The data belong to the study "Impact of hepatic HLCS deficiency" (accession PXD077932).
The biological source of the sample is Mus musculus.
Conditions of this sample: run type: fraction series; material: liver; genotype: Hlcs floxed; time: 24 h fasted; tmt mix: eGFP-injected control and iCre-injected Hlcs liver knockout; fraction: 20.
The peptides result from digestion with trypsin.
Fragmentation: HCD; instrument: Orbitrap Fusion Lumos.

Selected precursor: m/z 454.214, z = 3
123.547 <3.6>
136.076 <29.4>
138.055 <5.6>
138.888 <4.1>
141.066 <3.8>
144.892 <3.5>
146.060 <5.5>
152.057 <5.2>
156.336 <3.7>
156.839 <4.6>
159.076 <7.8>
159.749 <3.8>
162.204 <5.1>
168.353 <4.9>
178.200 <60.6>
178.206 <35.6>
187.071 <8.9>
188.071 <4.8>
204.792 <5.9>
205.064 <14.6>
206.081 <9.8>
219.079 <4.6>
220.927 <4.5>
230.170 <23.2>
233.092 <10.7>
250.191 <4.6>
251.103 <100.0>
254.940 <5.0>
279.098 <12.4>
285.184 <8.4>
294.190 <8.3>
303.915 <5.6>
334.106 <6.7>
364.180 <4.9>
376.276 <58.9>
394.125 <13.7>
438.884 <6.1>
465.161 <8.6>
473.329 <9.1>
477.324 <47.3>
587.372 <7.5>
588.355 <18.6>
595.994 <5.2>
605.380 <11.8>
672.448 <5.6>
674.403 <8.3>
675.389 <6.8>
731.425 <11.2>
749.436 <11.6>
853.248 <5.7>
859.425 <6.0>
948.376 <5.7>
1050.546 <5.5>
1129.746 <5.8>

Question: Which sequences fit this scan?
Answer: DYDAM[+15.9949]GSQTK[+229.1629] - firm

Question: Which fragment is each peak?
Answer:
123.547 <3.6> [?]
136.076 <29.4> [immonium Y]
138.055 <5.6> [?]
138.888 <4.1> [?]
141.066 <3.8> [?]
144.892 <3.5> [?]
146.060 <5.5> [?]
152.057 <5.2> [?]
156.336 <3.7> [?]
156.839 <4.6> [?]
159.076 <7.8> [internal-DA-CO]
159.749 <3.8> [?]
162.204 <5.1> [?]
168.353 <4.9> [?]
178.200 <60.6> [?]
178.206 <35.6> [?]
187.071 <8.9> [internal-DA]
188.071 <4.8> [?]
204.792 <5.9> [?]
205.064 <14.6> [internal-M[+15.9949]G]
206.081 <9.8> [?]
219.079 <4.6> [internal-AM[+15.9949]]
220.927 <4.5> [?]
230.170 <23.2> [whole tag]
233.092 <10.7> [?]
250.191 <4.6> [?]
251.103 <100.0> [a2]
254.940 <5.0> [?]
279.098 <12.4> [b2]
285.184 <8.4> [?]
294.190 <8.3> [y3-H2O++]
303.915 <5.6> [?]
334.106 <6.7> [internal-DAM[+15.9949]]
364.180 <4.9> [?]
376.276 <58.9> [y1]
394.125 <13.7> [b3]
438.884 <6.1> [?]
465.161 <8.6> [b4]
473.329 <9.1> [?]
477.324 <47.3> [y2]
587.372 <7.5> [y3-H2O]
588.355 <18.6> [y3-NH3]
595.994 <5.2> [?]
605.380 <11.8> [y3]
672.448 <5.6> [?]
674.403 <8.3> [y4-H2O]
675.389 <6.8> [y4-NH3]
731.425 <11.2> [y5-H2O]
749.436 <11.6> [y5]
853.248 <5.7> [?]
859.425 <6.0> [?]
948.376 <5.7> [?]
1050.546 <5.5> [?]
1129.746 <5.8> [?]

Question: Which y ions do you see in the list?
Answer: y1, y2, y3 and y5.